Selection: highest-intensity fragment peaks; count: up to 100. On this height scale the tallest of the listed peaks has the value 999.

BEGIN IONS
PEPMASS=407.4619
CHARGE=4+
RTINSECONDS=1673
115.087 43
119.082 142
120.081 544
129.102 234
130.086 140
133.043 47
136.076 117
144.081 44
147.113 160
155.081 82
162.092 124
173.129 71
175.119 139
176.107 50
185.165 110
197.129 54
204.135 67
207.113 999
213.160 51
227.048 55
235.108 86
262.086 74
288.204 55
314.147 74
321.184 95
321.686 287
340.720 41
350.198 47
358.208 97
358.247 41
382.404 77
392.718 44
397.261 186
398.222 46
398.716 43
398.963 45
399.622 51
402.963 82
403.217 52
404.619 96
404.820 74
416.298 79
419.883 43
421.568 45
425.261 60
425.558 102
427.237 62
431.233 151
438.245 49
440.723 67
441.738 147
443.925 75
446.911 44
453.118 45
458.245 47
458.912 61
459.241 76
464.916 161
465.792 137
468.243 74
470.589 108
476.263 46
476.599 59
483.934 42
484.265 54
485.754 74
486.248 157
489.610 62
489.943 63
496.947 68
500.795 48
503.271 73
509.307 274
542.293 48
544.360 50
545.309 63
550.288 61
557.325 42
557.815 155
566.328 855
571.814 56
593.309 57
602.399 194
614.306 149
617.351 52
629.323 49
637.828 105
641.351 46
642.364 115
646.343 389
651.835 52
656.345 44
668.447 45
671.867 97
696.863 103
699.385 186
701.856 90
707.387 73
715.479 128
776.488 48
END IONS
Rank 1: SFTC[+57.0215]NSHLVRHLR
Est. probability: 99%
Chemical formula: C69H111N25O19S | Mass error: -1.5 ppm | Intensity explained: 46% | From protein: Zinc finger protein 202 (ZNF202, O95125) | Location: 405-417 | Protein's organism: Homo sapiens | Precursor neutral mass: 1625.818 Da
Assignments: 120.08 (imm F), 133.04 (imm C(cam)), 175.12 (y(1)), 185.17 (internal LV-CO), 207.11 (a(2)), 213.16 (internal LV), 235.11 (b(2)), 262.09 (internal TC[+57.0215]), 288.20 (y(2)), 340.72 (y(5) 2+), 397.26 (y(6) 2+), 402.96 (precursor-H2O 4+), 403.22 (precursor-H2O 4+ M+1), 425.26 (y(3)), 431.23 (y(10) 3+), 464.92 (y(11) 3+), 465.79 (y(7) 2+), 500.80 (y(8)-NH3 2+), 509.31 (y(8) 2+), 557.33 (y(9)-H2O 2+), 557.82 (y(9)-NH3 2+), 566.33 (y(9) 2+), 637.83 (y(10)-NH3 2+), 646.34 (y(10) 2+), 696.86 (y(11) 2+), 776.49 (y(6)-NH3)

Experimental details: Sample organism: Homo sapiens. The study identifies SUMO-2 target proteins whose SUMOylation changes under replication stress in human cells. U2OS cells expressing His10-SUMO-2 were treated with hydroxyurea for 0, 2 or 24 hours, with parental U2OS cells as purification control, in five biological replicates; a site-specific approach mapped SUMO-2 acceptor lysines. Sample details: strain: U2OS; treatment: hydroxyurea; time: 2 h; extract: His10-SUMO-2 conjugate purification (denaturing). Protease used: trypsin. The fragments were produced by HCD.